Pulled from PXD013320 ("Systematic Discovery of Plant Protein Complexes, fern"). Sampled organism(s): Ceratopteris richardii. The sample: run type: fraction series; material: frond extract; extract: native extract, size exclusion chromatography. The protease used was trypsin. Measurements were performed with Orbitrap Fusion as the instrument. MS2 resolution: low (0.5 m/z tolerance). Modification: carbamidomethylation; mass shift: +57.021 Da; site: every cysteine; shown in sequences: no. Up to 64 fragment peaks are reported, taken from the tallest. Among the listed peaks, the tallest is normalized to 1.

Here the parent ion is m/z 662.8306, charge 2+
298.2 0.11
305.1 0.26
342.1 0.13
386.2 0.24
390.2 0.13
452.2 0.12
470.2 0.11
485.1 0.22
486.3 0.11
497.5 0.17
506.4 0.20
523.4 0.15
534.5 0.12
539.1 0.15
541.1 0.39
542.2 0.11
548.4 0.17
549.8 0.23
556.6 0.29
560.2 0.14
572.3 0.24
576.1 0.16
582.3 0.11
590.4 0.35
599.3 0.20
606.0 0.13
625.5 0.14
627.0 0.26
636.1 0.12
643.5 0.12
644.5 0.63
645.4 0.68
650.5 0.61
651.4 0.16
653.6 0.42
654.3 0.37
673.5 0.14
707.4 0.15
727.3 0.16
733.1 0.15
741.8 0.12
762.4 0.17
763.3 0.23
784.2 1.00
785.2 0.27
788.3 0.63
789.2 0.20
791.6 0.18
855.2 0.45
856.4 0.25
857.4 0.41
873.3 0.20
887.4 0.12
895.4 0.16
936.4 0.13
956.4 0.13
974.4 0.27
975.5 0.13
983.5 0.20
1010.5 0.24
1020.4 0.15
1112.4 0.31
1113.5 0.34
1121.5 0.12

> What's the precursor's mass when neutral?
The calculation (m/z − 1.00728) × 2 returns 1323.647 Da.

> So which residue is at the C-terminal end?
Lysine, K.

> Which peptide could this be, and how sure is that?
LVEQAGGM(+15.99)AFTGK, very high

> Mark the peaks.
784.2 (y8), 855.2 (y9), 653.6 (parent-H2O^2), 541.1 (b5), 1112.4 (y11), 556.6 (y11^2), 305.1 (y3), 856.4 (y9 isotope), 983.5 (y10), 873.3 (b9), 727.3 (y7), 523.4 (y5 or b5-H2O), 1020.4 (b10), 342.1 (b3), 1121.5 (b11), 452.2 (y4 or b4-H2O), 470.2 (b4), 542.2 (b5 isotope)

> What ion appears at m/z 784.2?
Ion: y8. m/z: 784.2. Corresponds to the last 8 residues (GGMAFTGK), charge 1+.

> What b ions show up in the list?
b3, b4, b5, b9, b10 and b11.

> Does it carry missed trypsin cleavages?
Zero missed sites.

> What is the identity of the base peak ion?
m/z 784.2: y8, the last 8 residues (GGMAFTGK), charge 1+.